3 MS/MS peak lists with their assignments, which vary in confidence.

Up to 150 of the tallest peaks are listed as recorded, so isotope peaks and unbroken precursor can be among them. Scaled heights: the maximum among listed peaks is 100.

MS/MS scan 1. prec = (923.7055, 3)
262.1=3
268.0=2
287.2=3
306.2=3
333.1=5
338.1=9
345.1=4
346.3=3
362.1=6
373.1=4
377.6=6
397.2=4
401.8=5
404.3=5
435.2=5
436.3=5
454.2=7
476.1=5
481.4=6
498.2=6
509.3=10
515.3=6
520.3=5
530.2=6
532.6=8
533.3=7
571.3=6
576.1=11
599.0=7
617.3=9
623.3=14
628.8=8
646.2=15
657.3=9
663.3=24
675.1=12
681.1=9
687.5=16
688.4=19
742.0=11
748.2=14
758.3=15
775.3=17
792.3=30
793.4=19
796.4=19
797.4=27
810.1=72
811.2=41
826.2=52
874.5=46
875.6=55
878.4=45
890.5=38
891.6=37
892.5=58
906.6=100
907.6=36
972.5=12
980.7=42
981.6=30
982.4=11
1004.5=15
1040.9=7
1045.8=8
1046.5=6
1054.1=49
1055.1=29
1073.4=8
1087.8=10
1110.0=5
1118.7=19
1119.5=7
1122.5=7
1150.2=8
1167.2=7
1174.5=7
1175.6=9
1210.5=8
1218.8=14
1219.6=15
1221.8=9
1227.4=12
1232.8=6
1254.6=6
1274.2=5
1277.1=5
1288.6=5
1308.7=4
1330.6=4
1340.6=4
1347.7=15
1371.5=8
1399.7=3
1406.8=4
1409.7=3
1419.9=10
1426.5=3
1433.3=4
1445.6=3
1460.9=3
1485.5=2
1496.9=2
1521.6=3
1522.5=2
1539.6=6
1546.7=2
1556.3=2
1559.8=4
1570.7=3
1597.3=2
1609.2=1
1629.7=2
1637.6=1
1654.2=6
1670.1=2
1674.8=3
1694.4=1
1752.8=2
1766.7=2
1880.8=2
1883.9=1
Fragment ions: 262.1 = b3+, 333.1 = b4+, 646.2 = b7-NH3+ or b13-H2O++, 663.3 = b7+, 688.4 = y5+, 792.3 = b8-H2O+, 793.4 = b8-H2O+ M+1, 874.5 = b17-H2O++, 890.5 = y7+, 892.5 = b9-NH3+, 980.7 = y17++, 1004.5 = y8+, 1054.1 = y18++, 1118.7 = y19++ or y9+, 1175.6 = y20++, 1221.8 = b12+, 1254.6 = y22++, 1308.7 = b13+
Putative peptide: SSSASNEFVPNTSDNNNNSN[Deamidated]N[Deamidated]HNM[Oxidation]R [weak, 40%]; SSSASNEFVPNTSDNNNNSN[Deamidated]NHN[Deamidated]M[Oxidation]R [very weak, 20%]; SSSASNEFVPNTSDNNNNSNN[Deamidated]HN[Deamidated]M[Oxidation]R [very weak, 10%]; SSSASNEFVPNTSDNNNN[Deamidated]SNN[Deamidated]HNM[Oxidation]R [very weak, 10%]; another sequence or form [very weak, 20%]

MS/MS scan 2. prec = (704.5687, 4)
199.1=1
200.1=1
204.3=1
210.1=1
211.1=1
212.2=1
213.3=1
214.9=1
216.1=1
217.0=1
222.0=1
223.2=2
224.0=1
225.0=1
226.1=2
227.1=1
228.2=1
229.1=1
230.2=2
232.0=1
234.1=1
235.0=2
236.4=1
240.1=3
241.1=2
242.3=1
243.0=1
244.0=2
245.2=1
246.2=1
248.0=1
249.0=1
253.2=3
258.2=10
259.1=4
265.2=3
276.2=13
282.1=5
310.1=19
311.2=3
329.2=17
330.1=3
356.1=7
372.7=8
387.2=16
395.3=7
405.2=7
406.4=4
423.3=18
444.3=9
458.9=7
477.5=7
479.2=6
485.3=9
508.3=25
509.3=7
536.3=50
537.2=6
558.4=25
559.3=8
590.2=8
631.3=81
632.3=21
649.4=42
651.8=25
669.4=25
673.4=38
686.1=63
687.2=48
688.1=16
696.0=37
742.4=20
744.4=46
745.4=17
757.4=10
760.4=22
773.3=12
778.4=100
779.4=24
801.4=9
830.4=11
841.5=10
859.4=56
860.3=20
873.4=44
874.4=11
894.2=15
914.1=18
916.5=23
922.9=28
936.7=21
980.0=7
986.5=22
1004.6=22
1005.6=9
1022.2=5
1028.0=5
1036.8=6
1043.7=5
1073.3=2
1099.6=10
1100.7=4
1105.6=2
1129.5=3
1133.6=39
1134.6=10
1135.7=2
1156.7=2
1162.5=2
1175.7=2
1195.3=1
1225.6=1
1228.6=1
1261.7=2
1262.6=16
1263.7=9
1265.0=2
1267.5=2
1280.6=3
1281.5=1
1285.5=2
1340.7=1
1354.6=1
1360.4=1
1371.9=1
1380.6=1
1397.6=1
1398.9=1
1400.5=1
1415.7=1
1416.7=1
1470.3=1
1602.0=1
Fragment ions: 329.2 = y3+, 372.7 = y7++, 387.2 = b7++, 444.3 = y4+, 558.4 = y5+, 559.3 = y5+ M+1, 651.8 = b12++, 673.4 = y6+, 744.4 = y7+, 745.4 = y7+ M+1, 757.4 = y14++, 773.3 = b7+, 841.5 = y8-H2O+ or y15-H2O++, 859.4 = y8+, 860.3 = y8+ M+1, 1022.2 = y19++, 1036.8 = b19++, 1099.6 = b11-NH3+, 1100.7 = b11-NH3+ M+1, 1129.5 = b21++, 1285.5 = b12-NH3+
Putative peptide: EDKSEAIDGNGE[Carbamidomethyl]IKGENIDADNDGPR [very weak, 15%]; EDKSEAID[Carbamidomethyl]GNGEIKGENIDADNDGPR [very weak, 10%]; E[Carbamidomethyl]DKSEAIDGNGEIKGENIDADNDGPR [very weak, 5%]; another sequence or form [moderate, 70%]

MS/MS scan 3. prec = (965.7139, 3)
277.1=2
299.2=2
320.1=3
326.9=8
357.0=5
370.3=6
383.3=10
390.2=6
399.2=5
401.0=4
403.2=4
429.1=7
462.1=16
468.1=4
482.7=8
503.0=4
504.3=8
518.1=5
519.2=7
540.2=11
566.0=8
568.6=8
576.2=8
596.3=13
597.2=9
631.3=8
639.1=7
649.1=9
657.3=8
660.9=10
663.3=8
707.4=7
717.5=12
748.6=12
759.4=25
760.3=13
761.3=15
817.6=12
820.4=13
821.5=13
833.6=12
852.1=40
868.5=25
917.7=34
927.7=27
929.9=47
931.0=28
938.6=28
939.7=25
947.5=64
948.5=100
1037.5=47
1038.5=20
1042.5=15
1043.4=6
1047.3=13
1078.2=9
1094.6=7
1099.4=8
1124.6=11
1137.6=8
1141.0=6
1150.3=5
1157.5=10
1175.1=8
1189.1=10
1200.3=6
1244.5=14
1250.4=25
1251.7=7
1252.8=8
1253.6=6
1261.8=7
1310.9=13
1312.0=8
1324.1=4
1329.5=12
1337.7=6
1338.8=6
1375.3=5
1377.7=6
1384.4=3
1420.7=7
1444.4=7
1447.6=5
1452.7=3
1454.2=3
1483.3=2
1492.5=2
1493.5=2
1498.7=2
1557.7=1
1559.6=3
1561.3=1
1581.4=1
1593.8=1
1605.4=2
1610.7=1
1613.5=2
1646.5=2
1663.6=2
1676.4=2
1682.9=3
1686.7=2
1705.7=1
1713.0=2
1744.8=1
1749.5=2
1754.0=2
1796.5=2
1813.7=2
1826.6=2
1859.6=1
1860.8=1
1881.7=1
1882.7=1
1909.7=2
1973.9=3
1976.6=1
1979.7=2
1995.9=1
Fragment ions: 383.3 = y3+, 519.2 = y8++, 596.3 = y5+, 631.3 = b5-H2O+, 649.1 = b5+, 717.5 = y12-H2O++, 759.4 = y6+, 760.3 = y6+ M+1, 929.9 = b15++, 1037.5 = y8+, 1038.5 = y8+ M+1, 1042.5 = y17++, 1099.4 = b8+, 1252.8 = y20++, 1310.9 = y21++, 1329.5 = b10+, 1337.7 = y11+, 1338.8 = y11+ M+1, 1444.4 = b11+
Putative peptide: M[Oxidation]KDEEYDD[Carbamidomethyl]DDDNSNVDYYNVAHR [weak, 40%]; M[Oxidation]KDEEYD[Carbamidomethyl]DDDDNSNVDYYNVAHR [very weak, 15%]; M[Oxidation]KDEEYDDDD[Carbamidomethyl]DNSNVDYYNVAHR [very weak, 10%]; another sequence or form [very weak, 35%]

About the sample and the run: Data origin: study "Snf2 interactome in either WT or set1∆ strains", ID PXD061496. Source species: Saccharomyces cerevisiae. The study asks whether the histone H3K4 methyltransferase complex SET1C/COMPASS interacts with and methylates the SWI/SNF remodeler subunit Snf2 in vivo. GFP-tagged Snf2 was affinity-purified with GFP nanobodies from wild-type and set1 deletion yeast strains (three biological replicates each, plus untagged controls), and co-purifying proteins and modifications were identified by LC-MS/MS. The proteins were cleaved with trypsin. Spectra were acquired on Orbitrap Fusion. Fragments were measured at unit resolution, so match them within 0.5 m/z.